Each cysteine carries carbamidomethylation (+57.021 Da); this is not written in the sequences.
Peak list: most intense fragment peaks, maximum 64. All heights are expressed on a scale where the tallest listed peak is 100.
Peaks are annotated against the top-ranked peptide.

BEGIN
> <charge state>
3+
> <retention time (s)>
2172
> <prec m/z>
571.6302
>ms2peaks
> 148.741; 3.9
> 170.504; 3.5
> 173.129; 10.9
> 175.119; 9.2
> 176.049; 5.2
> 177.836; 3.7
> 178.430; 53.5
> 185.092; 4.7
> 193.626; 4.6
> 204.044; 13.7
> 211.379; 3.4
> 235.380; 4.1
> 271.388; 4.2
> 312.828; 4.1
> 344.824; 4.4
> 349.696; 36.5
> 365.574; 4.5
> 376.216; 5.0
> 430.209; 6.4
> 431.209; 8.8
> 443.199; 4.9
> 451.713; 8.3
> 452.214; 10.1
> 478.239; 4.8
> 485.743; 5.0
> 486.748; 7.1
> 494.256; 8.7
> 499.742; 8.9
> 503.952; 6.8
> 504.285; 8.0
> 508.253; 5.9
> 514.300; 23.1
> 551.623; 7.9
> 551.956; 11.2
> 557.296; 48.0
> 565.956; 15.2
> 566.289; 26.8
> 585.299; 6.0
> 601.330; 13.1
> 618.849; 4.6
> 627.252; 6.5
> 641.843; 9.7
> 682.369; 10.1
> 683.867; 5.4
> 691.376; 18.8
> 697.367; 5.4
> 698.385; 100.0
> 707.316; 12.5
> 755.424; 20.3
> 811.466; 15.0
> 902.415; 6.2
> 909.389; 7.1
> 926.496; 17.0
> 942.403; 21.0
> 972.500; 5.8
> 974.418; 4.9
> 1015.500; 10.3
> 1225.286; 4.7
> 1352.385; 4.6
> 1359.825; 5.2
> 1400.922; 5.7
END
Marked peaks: [(175.119, "y1 +R"), (514.300, "y4 +PIE"), (601.330, "y5 +S"), (698.385, "y6 +P"), (349.696, "y6²⁺"), (811.466, "y7 +L"), (926.496, "y8 +D"), (641.843, "y11²⁺ +NNK"), (691.376, "y12²⁺ +V"), (755.424, "y13²⁺ +K"), (503.952, "y13³⁺"), (204.044, "b1 +(carb)-C"), (431.209, "b3 +KV"), (902.415, "b7"), (451.713, "b7²⁺"), (1015.500, "b8 +L"), (508.253, "b8²⁺"), (682.369, "y12-H2O²⁺"), (443.199, "b7-NH3²⁺"), (499.742, "b8-NH3²⁺"), (176.049, "a1"), (565.956, "parent-NH3³⁺"), (185.092, "internal PS"), (504.285, "y13³⁺+i"), (566.289, "parent-NH3³⁺+i")]
First choice: (carb)-CKVNNKDLPSPIER (90%)
Mods: carbamylation on the N-terminus | Chemical formula: C71H121N23O24S | Calculated monoisotopic mass: 1711.8676 Da | Explained intensity: 56% | Cleavages seen: 9 of 13 | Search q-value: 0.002 | Order not shown by the fragments: N4-K6, P11-E13

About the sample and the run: The sample originates from Homo sapiens. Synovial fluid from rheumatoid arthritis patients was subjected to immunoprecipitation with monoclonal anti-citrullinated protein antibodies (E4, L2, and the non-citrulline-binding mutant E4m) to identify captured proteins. Sample details: material: synovial fluid, immunoprecipitated; clinical group: rheumatoid arthritis. Proteolysis: trypsin. Instrument: Orbitrap Fusion Lumos, HCD.